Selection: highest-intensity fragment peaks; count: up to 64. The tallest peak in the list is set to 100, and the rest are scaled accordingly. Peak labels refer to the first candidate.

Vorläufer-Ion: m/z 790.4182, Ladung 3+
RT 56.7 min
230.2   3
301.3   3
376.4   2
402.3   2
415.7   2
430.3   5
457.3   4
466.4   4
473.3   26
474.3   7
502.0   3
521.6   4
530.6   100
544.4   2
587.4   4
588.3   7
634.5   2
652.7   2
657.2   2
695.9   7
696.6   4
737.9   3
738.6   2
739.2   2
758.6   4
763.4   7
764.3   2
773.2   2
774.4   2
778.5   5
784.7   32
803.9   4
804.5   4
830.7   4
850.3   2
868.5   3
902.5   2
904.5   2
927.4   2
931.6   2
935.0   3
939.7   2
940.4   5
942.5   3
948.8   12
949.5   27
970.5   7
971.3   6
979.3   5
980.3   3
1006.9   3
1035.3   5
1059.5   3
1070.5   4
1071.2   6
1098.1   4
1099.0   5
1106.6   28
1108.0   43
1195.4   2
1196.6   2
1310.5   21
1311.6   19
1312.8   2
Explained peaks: 376.4 -> y1, 473.3 -> y2, 830.7 -> y3, 931.6 -> y4, 466.4 -> y4²⁺, 695.9 -> y9²⁺, 803.9 -> y11²⁺, 868.5 -> y12²⁺, 970.5 -> y14²⁺, 301.3 -> b1, 430.3 -> b2, 634.5 -> b4, 763.4 -> b5, 979.3 -> b7, 1310.5 -> b10, 948.8 -> b14²⁺, 530.6 -> y6²⁺ or y11-H2O³⁺, 784.7 -> p-H2O³⁺, 474.3 -> y2 M+1, 764.3 -> b5 M+1, 980.3 -> b7 M+1, 1311.6 -> b10 M+1
Plausible peptides:
  [+229.1629]-AEGFESESEDGATK[+229.1629]PK[+229.1629]	99%
PTMs: a TMT 6/10/11-plex tag on the N-terminus, a TMT 6/10/11-plex tag on K14 and a TMT 6/10/11-plex tag on K16 | Formula: C94[13C]12H168N21[15N]3O36 | Monoisotopic mass: 2368.2367 Da | Matched intensity: 56% | Cleavages seen: 10 of 15 | Source protein: Ankyrin-2 (Ank2, Q8C8R3) | Protein's organism: Mus musculus

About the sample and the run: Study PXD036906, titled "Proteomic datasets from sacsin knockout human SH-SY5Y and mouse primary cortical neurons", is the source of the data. The sample analysed here came from Mus musculus. Protease used: trypsin. Fragmentation | CID. Expect fragment mass errors of up to 0.5 m/z.